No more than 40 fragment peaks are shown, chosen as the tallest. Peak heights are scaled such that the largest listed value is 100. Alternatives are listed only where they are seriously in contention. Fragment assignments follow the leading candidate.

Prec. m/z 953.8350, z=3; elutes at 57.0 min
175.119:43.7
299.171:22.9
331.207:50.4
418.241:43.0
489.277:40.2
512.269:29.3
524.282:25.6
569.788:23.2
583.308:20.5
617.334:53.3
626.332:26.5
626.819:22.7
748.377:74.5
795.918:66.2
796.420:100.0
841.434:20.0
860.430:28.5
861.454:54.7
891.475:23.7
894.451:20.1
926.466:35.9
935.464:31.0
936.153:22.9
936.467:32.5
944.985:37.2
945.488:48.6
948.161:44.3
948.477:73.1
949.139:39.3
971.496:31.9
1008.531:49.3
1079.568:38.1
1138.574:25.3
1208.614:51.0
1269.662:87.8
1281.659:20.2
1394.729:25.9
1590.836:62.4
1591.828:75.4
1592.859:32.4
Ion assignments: 175.12 [y1 +R], 331.21 [y3 +GV], 418.24 [y4 +S], 489.28 [y5 +A], 617.33 [y6 +Q], 748.38 [y7 +M], 861.45 [y8 +L], 1008.53 [y9 +F], 1079.57 [y10 +A], 1208.61 [y11 +E], 1590.84 [y15], 795.92 [y15++], 299.17 [b3 +AVQ], 1269.66 [b12], 1138.57 [b11-H2O], 569.79 [b11-H2O++], 626.33 [b12-H2O++], 626.82 [b12-NH3++], 948.16 [precursor-NH3+++], 512.27 [int(PVSVE)], 583.31 [int(PVSVEA)], 796.42 [y15++ isotope], 1591.83 [y15 isotope]
Match: AVQPKALNSC(cam)SIPVSVEAFLMQASGVR
ID confidence: 99%
Mods: carbamidomethylation on C10
Theoretical neutral mass: 2858.4783 Da
Precursor mass error: +1.7 ppm
Residues the ladder does not order: A1-Q3, P4-I12, P13-V16, G25-V26

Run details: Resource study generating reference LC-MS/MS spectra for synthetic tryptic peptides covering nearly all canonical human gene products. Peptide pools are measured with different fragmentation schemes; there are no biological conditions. The sample: run type: standard. The experiment used HCD for fragmentation. These are synthetic peptides, not a digest.